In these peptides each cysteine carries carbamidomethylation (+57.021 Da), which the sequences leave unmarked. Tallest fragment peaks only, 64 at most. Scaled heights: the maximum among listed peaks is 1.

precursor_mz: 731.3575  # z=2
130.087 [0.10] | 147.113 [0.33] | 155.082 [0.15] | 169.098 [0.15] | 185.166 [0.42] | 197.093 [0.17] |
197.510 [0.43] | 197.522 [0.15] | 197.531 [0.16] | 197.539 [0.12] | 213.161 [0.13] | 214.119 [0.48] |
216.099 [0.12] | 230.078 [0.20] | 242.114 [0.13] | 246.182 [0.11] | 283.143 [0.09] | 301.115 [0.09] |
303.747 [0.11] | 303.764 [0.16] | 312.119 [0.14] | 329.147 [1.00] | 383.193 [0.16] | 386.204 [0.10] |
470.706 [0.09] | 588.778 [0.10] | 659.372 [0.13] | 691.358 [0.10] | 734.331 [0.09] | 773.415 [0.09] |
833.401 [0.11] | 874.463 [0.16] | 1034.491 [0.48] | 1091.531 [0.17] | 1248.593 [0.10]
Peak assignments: 147.11 = y1 +K | 246.18 = y2 +V | 659.37 = y6 | 773.42 = y7 +N | 874.46 = y8 +T | 1034.49 = y9 +C | 1248.59 = y11 +DV | 214.12 = b2 +VN | 329.15 = b3 +D | 130.09 = y1-NH3 | 197.09 = b2-NH3 | 312.12 = b3-NH3 | 185.17 = int. LV-CO | 213.16 = int. LV | 216.10 = int. TN | 230.08 = int. ND | 301.12 = int. GQD
Call: VNDVCTNGQDLVK
Conf.: 99%
Other contenders: none found
Modifications: only the fixed ones
Chemical formula: C59H100N18O23S
Calculated monoisotopic mass: 1460.6929 Da
Explained intensity: 62%
Cleavages seen: 8 of 12
Source protein: Spectrin alpha chain, non-erythrocytic 1 (SPTAN1, A0A3Q2LB26)
Measured neutral mass: 1460.700 Da
Order not shown by the fragments: V1-N2, G8-L11

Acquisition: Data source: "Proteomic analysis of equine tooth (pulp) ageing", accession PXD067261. Derived from Equus caballus. Conditions of this sample: material: dental pulp of cheek tooth; extract: guanidine hydrochloride extract. Proteins were cut into peptides with trypsin. MS/MS acquired on Q Exactive HF.